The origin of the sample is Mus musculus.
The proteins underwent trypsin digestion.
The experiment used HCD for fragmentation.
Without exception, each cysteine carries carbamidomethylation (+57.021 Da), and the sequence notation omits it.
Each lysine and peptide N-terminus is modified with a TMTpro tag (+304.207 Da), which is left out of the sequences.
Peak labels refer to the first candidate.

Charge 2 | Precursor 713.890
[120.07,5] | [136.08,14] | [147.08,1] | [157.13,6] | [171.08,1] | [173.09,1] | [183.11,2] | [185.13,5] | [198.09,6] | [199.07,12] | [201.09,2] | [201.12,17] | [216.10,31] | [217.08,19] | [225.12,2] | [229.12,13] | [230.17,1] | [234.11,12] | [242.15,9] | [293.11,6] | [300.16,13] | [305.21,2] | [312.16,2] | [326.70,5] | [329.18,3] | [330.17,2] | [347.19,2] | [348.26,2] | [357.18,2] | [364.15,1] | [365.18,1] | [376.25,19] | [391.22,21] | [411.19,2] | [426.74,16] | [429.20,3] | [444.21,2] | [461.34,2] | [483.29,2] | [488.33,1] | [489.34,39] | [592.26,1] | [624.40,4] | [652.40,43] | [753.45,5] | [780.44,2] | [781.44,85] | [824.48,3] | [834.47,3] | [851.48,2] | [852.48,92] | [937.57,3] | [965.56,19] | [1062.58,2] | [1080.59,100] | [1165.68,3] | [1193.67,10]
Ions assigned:
ion	m/z
y2	234.11
y3	347.19
b1	376.25
b2	489.34
b3	652.40
b4	781.44
b5	852.48
b6	965.56
b7	1080.59
b8	1193.67
y2-H2O	216.10
y2-NH3	217.08
y3-H2O	329.18
y3-NH3	330.17
y4-H2O	444.21
b5-H2O	834.47
b7-H2O	1062.58
a1	348.26
a2	461.34
a3	624.40
a4	753.45
a5	824.48
a6	937.57
a8	1165.68
int(AL-CO)	157.13
int(EA-CO)	173.09
int(AL)	185.13
int(EA)	201.09
int(LD-CO)	201.12
int(LD)	229.12
int(LQ)	242.15
int(YE)	293.11
int(ALD)	300.16
int(DLQ)	357.18
int(YEA)	364.15
int(EALD)	429.20
immonium Y	136.08
tag ion	305.21
ID: ALYEALDLQS (almost certain, 99%)
Modifications: only the fixed ones; Calculated monoisotopic mass: 1425.7676 Da; Matched intensity: 88%; Bond coverage: 8 of 9; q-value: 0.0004; Protein match: Farnesyl pyrophosphate synthase (Fdps, Q920E5); Taxon: Mus musculus; Precursor neutral mass: 1425.765 Da